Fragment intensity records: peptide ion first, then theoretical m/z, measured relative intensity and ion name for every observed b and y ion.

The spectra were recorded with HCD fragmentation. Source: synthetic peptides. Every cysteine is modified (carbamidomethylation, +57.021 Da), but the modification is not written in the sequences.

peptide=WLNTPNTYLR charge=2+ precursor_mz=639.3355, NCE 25
175.119 4 y1
288.203 3 y2
300.171 43 b2
382.208 3 y6++
414.214 13 b3
451.266 3 y3
489.754 2 y8++
515.261 12 b4
546.296 2 y9++
552.314 2 y4
666.357 2 y5
763.410 70 y6
864.457 24 y7
978.500 100 y8
1091.584 14 y9

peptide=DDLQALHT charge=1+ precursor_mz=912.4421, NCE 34
231.061 9 b2
257.124 100 y2
344.145 30 b3
370.208 16 y3
441.246 13 y4
472.204 31 b4
543.241 62 b5
569.304 2 y5
656.325 7 b6
682.388 4 y6
793.384 6 b7

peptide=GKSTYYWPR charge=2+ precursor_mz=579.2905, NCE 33
175.119 15 y1
186.124 49 b2
272.172 17 y2
273.156 7 b3
374.203 3 b4
458.251 14 y3
537.267 1 b5
550.780 9 y8++
621.314 29 y4
784.378 27 y5
885.425 36 y6
972.457 100 y7

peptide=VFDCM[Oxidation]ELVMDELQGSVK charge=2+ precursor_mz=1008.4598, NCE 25
147.113 8 y1
246.181 6 y2
247.144 7 b2
333.213 4 y3
362.171 6 b3
390.235 29 y4
518.293 14 y5
522.202 4 b4
631.377 12 y6
669.237 5 b5
760.420 9 y7
798.280 15 b6
827.878 9 y14++
875.447 33 y8
885.391 7 y15++
911.364 26 b7
958.926 6 y16++
1006.487 100 y9
1010.432 25 b8
1105.556 60 y10
1141.473 7 b9
1218.640 25 y11
1256.500 3 b10
1347.682 15 y12
1385.542 3 b11
1494.718 7 y13
1626.685 3 b13
1654.749 2 y14
1769.775 4 y15
1770.738 6 b15

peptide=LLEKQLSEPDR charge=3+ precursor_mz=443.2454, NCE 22
175.119 6 y1
194.103 13 y3++
227.175 22 b2
290.146 2 y2
302.140 2 y5++
356.218 2 b3
363.231 2 b6++
387.199 51 y3
406.747 4 b7++
471.269 4 b8++
484.313 2 b4
486.759 12 y8++
516.241 16 y4
551.280 100 y9++
603.273 22 y5
607.822 54 y10++
612.372 8 b5
716.357 7 y6
725.456 4 b6
812.488 3 b7
844.416 6 y7
941.530 2 b8

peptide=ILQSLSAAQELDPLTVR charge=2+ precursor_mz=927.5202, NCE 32
175.119 7 y1
227.175 8 b2
274.187 4 y2
355.234 8 b3
375.235 5 y3
442.266 7 b4
555.350 2 b5
585.372 100 y5
642.382 1 b6
700.399 8 y6
784.456 1 b8
813.483 8 y7
942.525 10 y8
1070.584 14 y9
1141.621 22 y10
1212.658 14 y11
1299.690 30 y12
1412.774 5 y13
1499.806 10 y14
1627.865 2 y15

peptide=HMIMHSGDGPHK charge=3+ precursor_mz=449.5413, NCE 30
147.113 60 y1
269.107 82 b2
284.172 10 y2
325.649 59 b5++
349.167 7 y7++
369.165 25 b6++
382.191 56 b3
417.696 7 y8++
438.246 53 y4
455.189 22 b8++
483.217 20 y9++
483.700 71 b9++
513.231 100 b4
532.226 25 b10++
539.759 10 y10++
553.273 7 y5
600.755 27 b11++
605.279 29 y11++
610.294 60 y6
697.326 89 y7
834.385 22 y8
966.392 6 b9

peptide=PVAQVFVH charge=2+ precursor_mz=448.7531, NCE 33
156.077 100 y1
197.128 31 b2
255.145 26 y2
268.166 10 b3
396.224 14 b4
402.214 19 y3
495.293 10 b5
501.282 11 y4
629.341 4 y5
642.361 4 b6
700.378 30 y6
799.446 9 y7

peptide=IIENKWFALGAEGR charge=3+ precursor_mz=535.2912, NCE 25
227.175 29 b2
232.140 8 y2
245.124 2 y5++
301.666 13 y6++
337.185 2 y7++
356.218 3 b3
361.183 8 y3
392.721 1 b6++
432.220 13 y4
466.255 3 b7++
470.261 1 b4
489.242 100 y5
501.774 10 b8++
558.316 2 b9++
567.806 6 y10++
586.827 1 b10++
598.356 2 b5
602.326 31 y6
624.828 12 y11++
673.363 21 y7
689.349 77 y12++
745.891 29 y13++
784.435 4 b6
820.431 10 y8
931.504 4 b7
1002.541 16 b8
1006.510 8 y9

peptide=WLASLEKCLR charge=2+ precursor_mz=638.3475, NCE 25
175.119 7 y1
288.203 2 y2
300.171 52 b2
371.208 19 b3
409.731 1 y6++
448.234 12 y3
453.247 11 y7++
458.240 7 b4
488.766 84 y8++
545.308 34 y9++
571.324 2 b5
576.329 18 y4
700.366 4 b6
705.371 27 y5
818.455 18 y6
828.461 3 b7
905.487 44 y7
976.524 100 y8
1089.609 7 y9
1101.576 3 b9

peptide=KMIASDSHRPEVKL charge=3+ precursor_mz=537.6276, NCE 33
132.102 38 y1
260.143 11 b2
260.197 35 y2
359.265 14 y3
373.227 11 b3
444.264 5 b4
483.280 22 y8++
513.761 5 b9++
540.793 5 y9++
584.309 19 y10++
585.361 8 y5
619.828 62 y11++
626.809 38 b11++
646.323 11 b6
676.370 100 y12++
740.390 16 b13++
741.462 5 y6
741.890 57 y13++
878.521 5 y7
965.553 5 y8
1167.612 5 y10
1238.649 5 y11